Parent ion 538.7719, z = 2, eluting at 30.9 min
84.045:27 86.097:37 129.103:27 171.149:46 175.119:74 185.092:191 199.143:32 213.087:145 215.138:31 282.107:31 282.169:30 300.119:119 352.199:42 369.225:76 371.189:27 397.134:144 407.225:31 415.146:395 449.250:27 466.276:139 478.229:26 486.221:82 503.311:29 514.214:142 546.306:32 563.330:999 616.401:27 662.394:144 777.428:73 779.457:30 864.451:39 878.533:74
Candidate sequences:
- DPSDVPPPPR: 99%
Mods: none
Formula: C47H73N13O16
Precursor error: -0.5 ppm
Intensity explained: 87%
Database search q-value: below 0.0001
Measured neutral mass: 1075.529 Da
Fragment matches:
175.119 → y1
185.092 → a2
213.087 → b2
282.107 → b3-H2O
282.169 → y5 2+
300.119 → b3
352.199 → y3-NH3
369.225 → y3
397.134 → b4-H2O
415.146 → b4
449.250 → y4-NH3
466.276 → y4
486.221 → a5
514.214 → b5
546.306 → y5-NH3
563.330 → y5
662.394 → y6
777.428 → y7
864.451 → y8

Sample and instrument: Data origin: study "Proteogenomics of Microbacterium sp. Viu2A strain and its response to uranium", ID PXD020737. Taxon: Microbacterium sp. Proteins separated briefly by SDS-PAGE, excised as polyacrylamide bands, trypsin-digested; peptides analysed by nanoLC-MS/MS on a Q Exactive HF with a 180-min gradient. Conditions of this sample: strain: Viu2A. Protease: trypsin. Instrument | Q Exactive HF.